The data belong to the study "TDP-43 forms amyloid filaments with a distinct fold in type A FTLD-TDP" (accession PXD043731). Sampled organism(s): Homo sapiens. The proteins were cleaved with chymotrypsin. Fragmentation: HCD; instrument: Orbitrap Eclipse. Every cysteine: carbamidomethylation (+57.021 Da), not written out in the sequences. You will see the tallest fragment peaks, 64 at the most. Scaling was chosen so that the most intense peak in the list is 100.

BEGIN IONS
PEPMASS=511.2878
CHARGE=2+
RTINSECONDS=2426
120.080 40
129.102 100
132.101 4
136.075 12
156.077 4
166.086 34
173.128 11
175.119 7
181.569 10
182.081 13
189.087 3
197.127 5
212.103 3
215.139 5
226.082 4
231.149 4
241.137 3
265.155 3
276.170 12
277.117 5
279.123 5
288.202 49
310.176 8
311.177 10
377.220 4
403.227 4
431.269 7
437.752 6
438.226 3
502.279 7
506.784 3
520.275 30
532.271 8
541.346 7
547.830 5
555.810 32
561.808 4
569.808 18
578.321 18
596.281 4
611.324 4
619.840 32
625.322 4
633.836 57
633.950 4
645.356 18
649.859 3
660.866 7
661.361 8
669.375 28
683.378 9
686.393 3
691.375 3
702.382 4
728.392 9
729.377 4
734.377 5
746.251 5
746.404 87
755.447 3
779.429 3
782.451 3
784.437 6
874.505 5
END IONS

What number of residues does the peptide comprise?
The peptide is 8 residues long.

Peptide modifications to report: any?
None.

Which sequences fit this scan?
FKTIEDLR (almost certain)

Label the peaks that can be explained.
746.404 → y6
288.202 → y2
120.080 → immonium F
645.356 → y5
276.170 → b2
728.392 → y6-H2O
532.271 → y4
310.176 → b5^2+
175.119 → y1
502.279 → prec-H2O^2+
437.752 → y7^2+
874.505 → y7
734.377 → b6
729.377 → y6-NH3
403.227 → y3
377.220 → b3